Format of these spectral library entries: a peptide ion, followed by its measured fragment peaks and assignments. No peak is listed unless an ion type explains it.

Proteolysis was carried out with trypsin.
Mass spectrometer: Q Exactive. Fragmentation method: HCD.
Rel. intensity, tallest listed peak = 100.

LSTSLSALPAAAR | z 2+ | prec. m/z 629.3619
m=157.134 i=4 <internal-AL-CO> | m=171.077 i=8 <internal-ST-H2O> | m=173.129 i=11 <a2> | m=175.119 i=27 <y1> | m=183.113 i=5 <b2-H2O>
m=185.129 i=5 <internal-AL> | m=189.086 i=7 <internal-ST> | m=201.124 i=22 <b2> | m=240.136 i=4 <internal-PAA> | m=284.161 i=16 <b3-H2O>
m=371.193 i=24 <b4-H2O> | m=389.204 i=5 <b4> | m=468.258 i=6 <y5-NH3> | m=484.280 i=4 <b5-H2O> | m=485.284 i=59 <y5>
m=520.300 i=5 <y11-H2O^2+> | m=598.368 i=24 <y6> | m=669.406 i=34 <y7> | m=756.437 i=100 <y8> | m=869.524 i=27 <y9>
m=956.555 i=24 <y10> | m=1057.598 i=11 <y11>
Probability correct: 0.99

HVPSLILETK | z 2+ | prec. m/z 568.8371
m=110.072 i=28 <immonium H> | m=129.103 i=4 <y1-H2O> | m=130.087 i=2 <y1-NH3> | m=147.113 i=4 <y1> | m=185.092 i=2 <internal-PS>
m=209.140 i=100 <a2> | m=227.175 i=2 <internal-LI> | m=237.135 i=68 <b2> | m=248.161 i=9 <y2> | m=280.165 i=4 <internal-PSL-H2O>
m=298.177 i=8 <internal-PSL> | m=359.190 i=3 <y3-H2O> | m=377.203 i=3 <y3> | m=411.261 i=9 <internal-PSLI> | m=450.777 i=2 <y8^2+>
m=490.288 i=10 <y4> | m=524.346 i=6 <internal-PSLIL> | m=603.376 i=3 <y5> | m=647.386 i=2 <b6> | m=653.388 i=7 <internal-PSLILE>
m=716.457 i=2 <y6> | m=803.490 i=3 <y7> | m=882.529 i=5 <y8-H2O> | m=889.518 i=2 <b8> | m=900.541 i=76 <y8>
m=999.607 i=4 <y9>
Probability correct: 0.99

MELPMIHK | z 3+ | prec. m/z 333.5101
m=102.056 i=6 <immonium E> | m=104.053 i=100 <immonium M> | m=110.072 i=62 <immonium H> | m=129.102 i=31 <y1-H2O> | m=130.087 i=25 <y1-NH3>
m=147.113 i=48 <y1> | m=201.105 i=9 <internal-PM-CO> | m=215.139 i=73 <internal-EL-CO> | m=223.155 i=4 <internal-IH-CO> | m=225.123 i=6 <internal-EL-H2O>
m=229.101 i=14 <internal-PM> | m=233.095 i=22 <a2> | m=243.133 i=4 <internal-EL> | m=251.150 i=28 <internal-IH> | m=261.090 i=26 <b2>
m=266.162 i=26 <y2-H2O> | m=284.172 i=55 <y2> | m=313.179 i=44 <y5^2+> | m=342.185 i=10 <internal-LPM> | m=369.721 i=3 <y6^2+>
m=374.176 i=12 <b3> | m=379.246 i=4 <y3-H2O> | m=382.192 i=5 <internal-MIH> | m=397.258 i=23 <y3> | m=479.244 i=11 <internal-PMIH>
m=528.301 i=25 <y4> | m=625.350 i=68 <y5>
Probability correct: 0.99